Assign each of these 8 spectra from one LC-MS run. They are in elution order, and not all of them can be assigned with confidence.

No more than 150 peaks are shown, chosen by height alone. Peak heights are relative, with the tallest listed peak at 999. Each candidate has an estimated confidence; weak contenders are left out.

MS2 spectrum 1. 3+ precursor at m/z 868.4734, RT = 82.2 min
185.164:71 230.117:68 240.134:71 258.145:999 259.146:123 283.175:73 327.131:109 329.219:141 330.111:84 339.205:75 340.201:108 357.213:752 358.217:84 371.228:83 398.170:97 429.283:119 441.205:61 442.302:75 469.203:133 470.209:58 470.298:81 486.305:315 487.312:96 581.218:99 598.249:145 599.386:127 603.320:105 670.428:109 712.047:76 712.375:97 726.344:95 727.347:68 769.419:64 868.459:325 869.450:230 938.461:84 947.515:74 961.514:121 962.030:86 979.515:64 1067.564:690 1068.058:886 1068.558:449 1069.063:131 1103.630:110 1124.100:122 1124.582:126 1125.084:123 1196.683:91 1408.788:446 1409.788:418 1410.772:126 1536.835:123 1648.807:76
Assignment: SGIVIPDNAAEKPDQGEVLAIGPGKK (high)
Elemental formula: C114H191N31O38
Precursor error: +0.7 ppm
Termini: one end was not made by the enzyme
Peaks accounted for: {"258.15": "b3", "1068.06": "y21 2+ M+1", "357.21": "b4", "1067.56": "y21 2+", "1068.56": "y21 2+ M+2", "1408.79": "y14", "1409.79": "y14 M+1", "486.31": "y5", "598.25": "int PDNAAE", "329.22": "a4", "469.20": "int PDNAA", "1069.06": "y21 2+ M+3", "599.39": "y6", "259.15": "b3 M+1", "1124.10": "y22 2+", "961.51": "y19 2+", "429.28": "y4", "670.43": "y7", "327.13": "int PDN", "340.20": "int GPGK", "398.17": "int PDNA", "487.31": "y5 M+1", "1196.68": "y12", "358.22": "b4 M+1", "470.30": "b5", "339.21": "b4-H2O", "442.30": "a5", "283.18": "int PGK", "240.13": "b3-H2O", "470.21": "int PDNAA M+1"}

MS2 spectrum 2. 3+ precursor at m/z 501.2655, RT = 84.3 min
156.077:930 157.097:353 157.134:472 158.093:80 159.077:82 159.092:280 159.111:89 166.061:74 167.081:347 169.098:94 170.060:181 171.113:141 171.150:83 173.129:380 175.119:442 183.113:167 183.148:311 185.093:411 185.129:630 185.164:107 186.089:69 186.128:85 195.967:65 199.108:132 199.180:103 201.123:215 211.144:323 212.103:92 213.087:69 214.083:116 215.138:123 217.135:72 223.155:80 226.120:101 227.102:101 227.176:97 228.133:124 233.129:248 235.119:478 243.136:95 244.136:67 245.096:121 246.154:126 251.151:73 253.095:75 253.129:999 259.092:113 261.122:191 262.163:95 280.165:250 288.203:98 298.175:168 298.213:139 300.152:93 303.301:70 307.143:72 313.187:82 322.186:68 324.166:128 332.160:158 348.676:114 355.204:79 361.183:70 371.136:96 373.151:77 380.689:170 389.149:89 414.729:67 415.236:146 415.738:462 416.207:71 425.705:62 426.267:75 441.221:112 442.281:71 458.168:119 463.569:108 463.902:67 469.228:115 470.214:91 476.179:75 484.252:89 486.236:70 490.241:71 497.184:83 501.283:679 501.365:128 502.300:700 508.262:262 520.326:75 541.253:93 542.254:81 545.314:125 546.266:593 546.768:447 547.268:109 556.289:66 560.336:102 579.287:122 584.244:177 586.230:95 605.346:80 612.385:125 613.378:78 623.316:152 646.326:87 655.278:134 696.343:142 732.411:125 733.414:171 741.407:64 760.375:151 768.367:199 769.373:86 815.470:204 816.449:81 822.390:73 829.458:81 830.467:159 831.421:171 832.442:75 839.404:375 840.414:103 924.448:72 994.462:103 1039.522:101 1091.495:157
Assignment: LPSLPYAHDALAPH (very high)
Elemental formula: C70H104N18O19
Precursor error: +1.4 ppm
Termini: one end was not made by the enzyme
Peaks accounted for: {"253.13": "y2", "156.08": "y1", "546.27": "y10 2+", "235.12": "y2-H2O", "546.77": "y10 2+ M+1", "211.14": "b2", "183.15": "a2", "280.17": "b3-H2O", "584.24": "int PYAHD", "831.42": "y8", "380.69": "y7 2+", "298.18": "b3", "332.16": "int PYA", "623.32": "y6", "760.38": "y7", "655.28": "int PYAHDA", "324.17": "y3", "547.27": "y10 2+ M+2", "463.57": "y13 3+", "994.46": "y9", "300.15": "int DAL", "646.33": "y12 2+", "416.21": "y8 2+", "463.90": "y13 3+ M+1"}

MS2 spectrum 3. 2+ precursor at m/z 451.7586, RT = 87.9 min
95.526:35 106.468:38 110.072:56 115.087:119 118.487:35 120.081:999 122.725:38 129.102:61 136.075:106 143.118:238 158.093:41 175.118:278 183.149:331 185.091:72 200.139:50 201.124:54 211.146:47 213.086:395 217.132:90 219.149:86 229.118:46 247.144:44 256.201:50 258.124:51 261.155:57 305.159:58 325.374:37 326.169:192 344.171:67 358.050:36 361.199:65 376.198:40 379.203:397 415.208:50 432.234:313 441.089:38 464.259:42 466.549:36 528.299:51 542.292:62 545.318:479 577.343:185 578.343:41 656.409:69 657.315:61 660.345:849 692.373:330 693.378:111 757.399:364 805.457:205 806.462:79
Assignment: PLDLAAFR (very high)
Elemental formula: C42H67N11O11
Precursor error: +0.5 ppm
Termini: one end was not made by the enzyme
Peaks accounted for: {"120.08": "Imm-F", "183.15": "a2", "692.37": "y6", "175.12": "y1", "805.46": "y7", "326.17": "b3", "577.34": "y5", "693.38": "y6 M+1", "806.46": "y7 M+1", "305.16": "y2-NH3", "211.15": "b2", "464.26": "y4", "158.09": "y1-NH3", "578.34": "y5 M+1", "376.20": "y3-NH3"}

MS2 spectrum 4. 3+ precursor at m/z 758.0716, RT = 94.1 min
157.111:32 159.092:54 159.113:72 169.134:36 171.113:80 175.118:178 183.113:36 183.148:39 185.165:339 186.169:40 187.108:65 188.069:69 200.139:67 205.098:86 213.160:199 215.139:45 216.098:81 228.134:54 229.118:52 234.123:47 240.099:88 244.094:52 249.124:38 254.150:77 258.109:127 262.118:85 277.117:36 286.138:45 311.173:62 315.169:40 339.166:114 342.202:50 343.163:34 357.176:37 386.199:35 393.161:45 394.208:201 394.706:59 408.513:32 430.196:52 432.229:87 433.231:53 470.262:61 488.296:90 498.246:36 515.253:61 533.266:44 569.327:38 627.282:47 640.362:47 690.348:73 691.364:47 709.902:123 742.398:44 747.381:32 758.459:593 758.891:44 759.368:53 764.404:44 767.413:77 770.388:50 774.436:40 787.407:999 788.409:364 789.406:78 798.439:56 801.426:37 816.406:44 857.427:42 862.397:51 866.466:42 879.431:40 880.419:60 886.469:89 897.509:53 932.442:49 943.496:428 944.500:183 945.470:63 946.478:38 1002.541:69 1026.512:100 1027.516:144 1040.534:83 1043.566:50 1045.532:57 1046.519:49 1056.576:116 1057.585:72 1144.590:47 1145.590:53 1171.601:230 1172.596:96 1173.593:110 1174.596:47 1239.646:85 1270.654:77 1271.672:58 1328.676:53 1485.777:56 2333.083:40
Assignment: VLEQVAFSQVDIGVPSDK[+57.0215]QR (moderate)
Peaks accounted for: {"787.41": "y6", "943.50": "y8", "788.41": "y6 M+1", "185.17": "a2", "1171.60": "y10", "394.21": "y6 2+", "213.16": "b2", "944.50": "y8 M+1", "175.12": "y1", "258.11": "int EQ", "1056.58": "y9", "339.17": "int EQV-H2O", "1173.59": "y10 M+2", "1172.60": "y10 M+1", "488.30": "y3", "886.47": "y7", "240.10": "int EQ-H2O", "1040.53": "b19-H2O 2+", "216.10": "int SQ", "171.11": "int VA", "789.41": "y6 M+2", "1270.65": "y11", "254.15": "int GVP", "690.35": "y5", "1057.59": "y9 M+1", "1002.54": "b9", "200.14": "int QV-CO", "470.26": "b4", "394.71": "y6 2+ M+1", "1485.78": "b14", "228.13": "int QV", "229.12": "int DI", "342.20": "b3", "770.39": "y6-NH3", "1174.60": "y10 M+3", "640.36": "b6", "691.36": "y12-NH3 2+", "286.14": "int DIG", "857.43": "b8-NH3", "186.17": "a2 M+1", "569.33": "b5", "357.18": "int EQV", "343.16": "int QVD"}

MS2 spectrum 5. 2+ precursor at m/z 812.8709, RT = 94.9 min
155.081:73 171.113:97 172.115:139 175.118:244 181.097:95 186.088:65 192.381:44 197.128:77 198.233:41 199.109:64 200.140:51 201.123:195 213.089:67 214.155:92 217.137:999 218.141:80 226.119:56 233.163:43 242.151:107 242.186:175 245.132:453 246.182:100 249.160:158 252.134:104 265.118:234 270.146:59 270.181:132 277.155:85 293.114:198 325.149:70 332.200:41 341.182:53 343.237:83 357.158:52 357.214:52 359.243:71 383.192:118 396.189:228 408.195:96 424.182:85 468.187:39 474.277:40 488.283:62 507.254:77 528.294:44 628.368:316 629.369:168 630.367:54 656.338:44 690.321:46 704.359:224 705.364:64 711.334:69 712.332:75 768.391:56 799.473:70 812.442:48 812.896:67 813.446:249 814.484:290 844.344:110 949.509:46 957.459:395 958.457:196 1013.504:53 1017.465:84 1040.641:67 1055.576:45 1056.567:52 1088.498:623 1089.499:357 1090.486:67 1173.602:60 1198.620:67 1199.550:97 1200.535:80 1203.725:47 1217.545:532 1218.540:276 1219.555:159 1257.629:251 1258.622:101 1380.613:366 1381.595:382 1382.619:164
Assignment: MLYEMD[-18.0106]GVSEELAR (high)
Elemental formula: C69H109N17O24S2
Precursor error: -0.0 ppm
Peaks accounted for: {"217.14": "a2", "1088.50": "y10", "1217.55": "y11", "245.13": "b2", "957.46": "y9", "1380.61": "y12", "1089.50": "y10 M+1", "1218.54": "y11 M+1", "175.12": "y1", "265.12": "int YE-CO", "704.36": "y6", "293.11": "int YE", "958.46": "y9 M+1", "249.16": "int LY-CO", "1199.55": "y11-H2O", "408.20": "b3", "277.16": "int LY", "218.14": "a2 M+1", "1200.54": "y11-NH3", "359.24": "y3", "705.36": "y6 M+1", "488.28": "y4"}

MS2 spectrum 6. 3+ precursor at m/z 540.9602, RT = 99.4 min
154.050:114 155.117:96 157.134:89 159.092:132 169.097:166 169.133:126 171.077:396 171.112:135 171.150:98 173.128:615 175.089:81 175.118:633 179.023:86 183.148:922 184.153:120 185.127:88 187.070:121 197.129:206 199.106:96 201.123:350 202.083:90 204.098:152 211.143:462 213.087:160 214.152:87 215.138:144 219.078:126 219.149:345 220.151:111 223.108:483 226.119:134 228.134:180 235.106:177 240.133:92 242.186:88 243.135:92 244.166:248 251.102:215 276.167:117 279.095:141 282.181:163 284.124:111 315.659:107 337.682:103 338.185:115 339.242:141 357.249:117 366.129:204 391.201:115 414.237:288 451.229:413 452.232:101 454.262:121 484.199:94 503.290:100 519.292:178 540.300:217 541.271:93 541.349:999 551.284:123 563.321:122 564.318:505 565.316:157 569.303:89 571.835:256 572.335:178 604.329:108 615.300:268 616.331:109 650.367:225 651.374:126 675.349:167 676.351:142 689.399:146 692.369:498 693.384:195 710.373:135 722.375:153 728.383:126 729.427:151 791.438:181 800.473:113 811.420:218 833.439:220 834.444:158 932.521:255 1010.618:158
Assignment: KLEDELTVQIFER isolated at M+1 (very high)
Elemental formula: C72H118N18O24
Peaks accounted for: {"175.12": "y1", "564.32": "y4", "692.37": "y5", "451.23": "y3", "615.30": "b5", "811.42": "b7-H2O", "791.44": "y6", "675.35": "y5-NH3", "676.35": "y5-NH3 M+1", "710.37": "b6-H2O", "226.12": "y3 2+", "728.38": "b6", "338.19": "y5-H2O 2+ M+1", "616.33": "y10-H2O 2+", "337.68": "y5-H2O 2+", "452.23": "y3 M+1", "503.29": "y8 2+", "242.19": "b2"}

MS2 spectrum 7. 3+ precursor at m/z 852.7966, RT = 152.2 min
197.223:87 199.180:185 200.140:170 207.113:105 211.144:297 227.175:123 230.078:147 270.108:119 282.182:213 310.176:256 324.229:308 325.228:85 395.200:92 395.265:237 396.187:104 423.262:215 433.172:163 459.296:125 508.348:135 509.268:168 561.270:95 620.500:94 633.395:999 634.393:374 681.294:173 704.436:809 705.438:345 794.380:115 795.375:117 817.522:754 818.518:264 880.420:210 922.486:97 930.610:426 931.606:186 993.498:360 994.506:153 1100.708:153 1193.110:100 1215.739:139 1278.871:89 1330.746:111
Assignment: AKPDGYTFLYANN[+0.9840]GLLIAPLLYK (high)
Elemental formula: C123H186N26O33
Precursor error: +0.2 ppm
Peaks accounted for: {"633.40": "y5", "704.44": "y6", "817.52": "y7", "930.61": "y8", "634.39": "y5 M+1", "993.50": "b9", "705.44": "y6 M+1", "324.23": "int PLL", "211.14": "int PL", "818.52": "y7 M+1", "310.18": "y2", "395.27": "int LIAP", "423.26": "y3", "282.18": "int IAP", "880.42": "b8", "931.61": "y8 M+1", "199.18": "int LL-CO", "681.29": "int PDGYTF", "200.14": "b2", "433.17": "int PDGY", "994.51": "b9 M+1", "1100.71": "y10", "230.08": "int NN[+0.9840]", "1215.74": "y11", "227.18": "int LL", "270.11": "int PDG", "395.20": "b4-NH3"}

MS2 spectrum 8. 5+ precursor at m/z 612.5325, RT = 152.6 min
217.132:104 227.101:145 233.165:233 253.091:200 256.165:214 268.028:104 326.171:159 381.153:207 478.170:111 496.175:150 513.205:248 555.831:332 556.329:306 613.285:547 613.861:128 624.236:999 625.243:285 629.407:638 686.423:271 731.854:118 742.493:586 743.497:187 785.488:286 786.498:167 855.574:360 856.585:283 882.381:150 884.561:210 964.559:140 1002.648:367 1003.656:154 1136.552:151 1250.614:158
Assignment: DHGADQIAALASPHSTLEELFLLGK[+57.0215]LVR (very low)
Peaks accounted for: {"624.24": "b6", "629.41": "y5", "742.49": "y6", "1002.65": "y8", "855.57": "y7", "625.24": "b6 M+1", "256.17": "int IAA", "381.15": "b4", "253.09": "b2", "743.50": "y6 M+1", "1003.66": "y8 M+1", "496.18": "b5", "478.17": "b5-H2O"}

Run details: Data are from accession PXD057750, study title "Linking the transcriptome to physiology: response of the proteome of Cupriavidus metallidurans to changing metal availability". This one is from Cupriavidus metallidurans CH34. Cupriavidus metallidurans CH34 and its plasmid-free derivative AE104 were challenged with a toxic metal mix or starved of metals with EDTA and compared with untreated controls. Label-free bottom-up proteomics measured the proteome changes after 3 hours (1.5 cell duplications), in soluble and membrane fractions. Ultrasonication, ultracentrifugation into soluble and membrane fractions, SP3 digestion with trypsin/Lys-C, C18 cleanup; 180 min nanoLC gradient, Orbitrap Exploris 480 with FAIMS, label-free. Proteins were digested with trypsin. Spectra from Orbitrap Exploris 480, fragmentation method HCD.